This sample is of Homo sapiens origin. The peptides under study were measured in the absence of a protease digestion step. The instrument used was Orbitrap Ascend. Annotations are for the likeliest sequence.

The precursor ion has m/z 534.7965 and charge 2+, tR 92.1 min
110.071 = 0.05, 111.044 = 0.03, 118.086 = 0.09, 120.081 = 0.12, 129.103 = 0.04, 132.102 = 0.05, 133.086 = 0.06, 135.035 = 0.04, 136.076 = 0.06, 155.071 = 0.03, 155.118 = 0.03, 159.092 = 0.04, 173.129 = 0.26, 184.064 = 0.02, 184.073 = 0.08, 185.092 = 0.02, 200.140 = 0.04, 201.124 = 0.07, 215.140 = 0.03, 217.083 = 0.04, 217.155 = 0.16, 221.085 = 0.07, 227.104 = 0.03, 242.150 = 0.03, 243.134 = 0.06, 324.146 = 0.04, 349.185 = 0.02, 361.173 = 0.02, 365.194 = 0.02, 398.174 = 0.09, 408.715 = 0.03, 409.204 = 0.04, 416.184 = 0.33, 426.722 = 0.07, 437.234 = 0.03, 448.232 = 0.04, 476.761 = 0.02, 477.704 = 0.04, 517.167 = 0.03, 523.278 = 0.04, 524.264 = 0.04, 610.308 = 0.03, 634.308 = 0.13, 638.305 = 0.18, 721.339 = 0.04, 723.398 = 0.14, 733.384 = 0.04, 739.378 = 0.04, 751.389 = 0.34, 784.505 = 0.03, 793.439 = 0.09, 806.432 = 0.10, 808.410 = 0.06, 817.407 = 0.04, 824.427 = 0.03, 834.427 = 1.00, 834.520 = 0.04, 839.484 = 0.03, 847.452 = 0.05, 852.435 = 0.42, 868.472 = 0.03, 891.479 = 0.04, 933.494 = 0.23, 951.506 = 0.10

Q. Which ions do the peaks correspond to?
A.
* 834.427 = b(7)-H2O
* 852.435 = b(7)
* 751.389 = b(6)
* 173.129 = a(2)
* 933.494 = b(8)-H2O
* 638.305 = b(5)
* 217.155 = y(2)
* 723.398 = a(6)
* 951.506 = b(8)
* 118.086 = y(1)
* 201.124 = b(2)
* 426.722 = b(7)^2+
* 110.071 = imm(H)
* 159.092 = imm(W)
* 733.384 = b(6)-H2O
* 524.264 = b(4)
* 324.146 = int. WH
* 610.308 = a(5)
* 868.472 = y(7)
* 215.140 = int. IT
* 365.194 = int. HNI

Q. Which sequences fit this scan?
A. SLWHNITVV
Reliability: very strong, 99%

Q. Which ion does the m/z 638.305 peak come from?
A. m/z: 638.305 | Ion: b(5) | Description: the first 5 residues (SLWHN), charge 1+

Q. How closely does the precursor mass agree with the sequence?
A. The calculated m/z comes out at 534.7955, for an error of +1.9 ppm.

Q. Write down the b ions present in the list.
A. b2, b4, b5, b6, b7 and b8.